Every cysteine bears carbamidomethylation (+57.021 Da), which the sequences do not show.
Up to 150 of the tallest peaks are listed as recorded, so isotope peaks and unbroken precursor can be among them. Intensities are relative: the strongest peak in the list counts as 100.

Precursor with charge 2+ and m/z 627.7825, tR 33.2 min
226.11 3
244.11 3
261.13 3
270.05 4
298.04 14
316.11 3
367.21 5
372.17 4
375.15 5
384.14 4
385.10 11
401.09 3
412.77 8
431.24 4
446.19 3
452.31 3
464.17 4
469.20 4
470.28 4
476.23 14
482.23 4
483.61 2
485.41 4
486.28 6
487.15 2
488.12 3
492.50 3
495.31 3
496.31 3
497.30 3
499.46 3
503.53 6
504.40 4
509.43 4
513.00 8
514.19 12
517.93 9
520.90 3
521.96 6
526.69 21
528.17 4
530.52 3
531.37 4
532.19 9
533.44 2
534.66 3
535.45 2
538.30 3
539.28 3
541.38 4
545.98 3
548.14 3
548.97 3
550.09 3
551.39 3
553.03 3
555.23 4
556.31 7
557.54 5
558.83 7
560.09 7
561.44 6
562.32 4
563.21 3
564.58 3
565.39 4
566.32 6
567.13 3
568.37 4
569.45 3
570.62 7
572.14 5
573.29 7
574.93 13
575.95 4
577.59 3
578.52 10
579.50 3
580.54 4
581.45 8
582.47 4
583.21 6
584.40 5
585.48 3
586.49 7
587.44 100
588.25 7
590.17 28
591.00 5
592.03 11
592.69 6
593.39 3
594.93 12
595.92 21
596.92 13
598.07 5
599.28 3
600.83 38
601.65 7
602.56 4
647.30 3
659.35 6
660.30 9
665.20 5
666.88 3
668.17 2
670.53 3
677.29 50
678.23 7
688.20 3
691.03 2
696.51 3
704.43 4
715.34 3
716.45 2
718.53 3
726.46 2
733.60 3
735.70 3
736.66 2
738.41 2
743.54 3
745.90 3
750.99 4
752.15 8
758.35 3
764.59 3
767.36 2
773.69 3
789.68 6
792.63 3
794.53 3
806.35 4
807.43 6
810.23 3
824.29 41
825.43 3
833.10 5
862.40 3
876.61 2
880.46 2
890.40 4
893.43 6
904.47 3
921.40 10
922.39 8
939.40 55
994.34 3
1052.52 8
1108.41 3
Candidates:
1. DSLS[Formyl]FSNTNNK - 90%
Explained intensity: 30%
Bonds covered: 9 of 10
Source protein: Complement C1q subcomponent subunit A (C1qa, P98086)
Species: Mus musculus
Measured neutral mass: 1253.550 Da
Order taken from the database: D1-S2
Fragment ions:
261.13: y2
375.15: y3
476.23: y4
590.17: y5
677.29: y6
824.29: y7
939.40: y8
1052.52: y9
526.69: y9(2+)
316.11: b3
431.24: b4
665.20: b6
994.34: b9
1108.41: b10
660.30: y6-NH3
806.35: y7-H2O
921.40: y8-H2O
517.93: y9-H2O(2+)
298.04: b3-H2O
647.30: b6-H2O
591.00: y5 isotope
678.23: y6 isotope
825.43: y7 isotope

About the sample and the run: Species in the dataset: Mus musculus and Rattus norvegicus. Sample conditions: material: brain membrane fraction; treatment: affinity purification with anti-GBRG2; method: Orbitrap Elite, CID top10. Protease for the digest: trypsin. Fragmented by CID. Fragment m/z values are accurate only to about 0.5.